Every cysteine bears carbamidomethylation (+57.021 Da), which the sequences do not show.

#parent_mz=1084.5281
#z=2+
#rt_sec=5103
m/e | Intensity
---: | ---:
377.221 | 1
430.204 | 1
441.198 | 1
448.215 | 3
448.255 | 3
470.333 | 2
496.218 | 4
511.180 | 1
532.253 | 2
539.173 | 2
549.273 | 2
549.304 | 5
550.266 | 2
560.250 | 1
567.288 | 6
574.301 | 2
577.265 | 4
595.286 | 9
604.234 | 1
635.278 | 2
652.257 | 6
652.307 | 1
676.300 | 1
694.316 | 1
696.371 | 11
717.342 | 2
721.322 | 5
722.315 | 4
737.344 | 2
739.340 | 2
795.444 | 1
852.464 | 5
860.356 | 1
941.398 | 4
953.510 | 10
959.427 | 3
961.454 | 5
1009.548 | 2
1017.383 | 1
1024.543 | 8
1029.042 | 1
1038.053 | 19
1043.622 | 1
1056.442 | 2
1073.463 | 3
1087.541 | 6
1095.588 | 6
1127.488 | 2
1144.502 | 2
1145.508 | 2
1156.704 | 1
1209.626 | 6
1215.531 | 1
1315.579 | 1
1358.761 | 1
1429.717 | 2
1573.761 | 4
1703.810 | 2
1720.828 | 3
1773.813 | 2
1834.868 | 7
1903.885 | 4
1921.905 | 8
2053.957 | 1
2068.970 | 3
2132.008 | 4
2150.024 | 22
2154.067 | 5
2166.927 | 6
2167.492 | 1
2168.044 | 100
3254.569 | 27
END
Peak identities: y3 at 377.221; y4 at 448.255; y5 at 549.304; y6 at 696.371; y7 at 795.444; y8 at 852.464; y9 at 953.510; y10 at 1024.543; y11 at 1095.588; y12 at 1209.626; y14 at 1429.717; y16 at 1573.761; y18 at 1834.868; y19 at 1921.905; y19++ at 961.454; y20 at 2068.970; b4 at 448.215; b5 at 595.286; b6 at 652.307; b7 at 739.340; b9 at 959.427; b10 at 1073.463; b11 at 1144.502; b12 at 1215.531; y17-NH3 at 1703.810; y19-H2O at 1903.885; b4-H2O at 430.204; b6-NH3 at 635.278; b7-H2O at 721.322; b7-NH3 at 722.315; b10-NH3 at 1056.442; b11-NH3 at 1127.488; b18-H2O at 1773.813; a5 at 567.288; precursor at 2168.044; int(FSNF) at 496.218; b11 13C at 1145.508
Putative IDs:
1. VFSNFGSGYNAATGVFTAMVK (prob. 0.99)
Modifications: none | Calculated mass: 2167.0408 Da | Backbone bonds with an ion: 17 of 20 | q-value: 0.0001 | Source protein: C1q domain-containing protein (A0A8L0DQ54) | Position in protein: 116-136 | Order not fixed by the main ion series: G8-Y9, M19-K21

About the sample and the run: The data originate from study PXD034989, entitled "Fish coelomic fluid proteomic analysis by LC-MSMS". Peptides were generated by digestion with trypsin. The mass spectrometer used for acquisition was timsTOF Pro.